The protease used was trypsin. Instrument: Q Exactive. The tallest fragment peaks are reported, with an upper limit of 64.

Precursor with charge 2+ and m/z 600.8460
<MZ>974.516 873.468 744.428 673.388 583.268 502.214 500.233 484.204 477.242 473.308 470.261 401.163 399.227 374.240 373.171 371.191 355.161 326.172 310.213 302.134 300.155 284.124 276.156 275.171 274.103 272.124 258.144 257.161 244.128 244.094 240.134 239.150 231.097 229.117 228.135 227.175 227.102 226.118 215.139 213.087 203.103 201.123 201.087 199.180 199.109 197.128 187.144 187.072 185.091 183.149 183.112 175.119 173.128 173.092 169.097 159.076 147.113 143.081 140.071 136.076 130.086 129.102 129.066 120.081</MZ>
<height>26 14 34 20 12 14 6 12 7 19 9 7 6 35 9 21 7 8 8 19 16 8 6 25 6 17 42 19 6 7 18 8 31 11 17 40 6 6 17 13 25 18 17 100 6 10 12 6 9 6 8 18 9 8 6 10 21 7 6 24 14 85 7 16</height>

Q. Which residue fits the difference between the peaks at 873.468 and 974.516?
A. The interval measures 101.048 and matches threonine (T), residue mass 101.048.

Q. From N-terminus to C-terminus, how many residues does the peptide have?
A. The peptide is 11 residues long.

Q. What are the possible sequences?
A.
1) ILTEAAEVVQK - 99%

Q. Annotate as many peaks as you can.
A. 147.113 -> y1, 275.171 -> y2, 374.240 -> y3, 473.308 -> y4, 673.388 -> y6, 744.428 -> y7, 873.468 -> y8, 974.516 -> y9, 227.175 -> b2, 129.102 -> y1-H2O, 130.086 -> y1-NH3, 257.161 -> y2-H2O, 258.144 -> y2-NH3, 310.213 -> b3-H2O, 199.180 -> a2, 272.124 -> internal EAA, 284.124 -> internal TEA-H2O, 300.155 -> internal AEV, 302.134 -> internal TEA, 371.191 -> internal AAEV, 373.171 -> internal TEAA

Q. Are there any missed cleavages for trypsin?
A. It has none.

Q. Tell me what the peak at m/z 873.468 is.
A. m/z 873.468 is labelled y8, which refers to the last 8 residues (EAAEVVQK), charge 1+.

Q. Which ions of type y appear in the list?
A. y1, y2, y3, y4, y6, y7, y8 and y9.

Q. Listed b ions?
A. b2.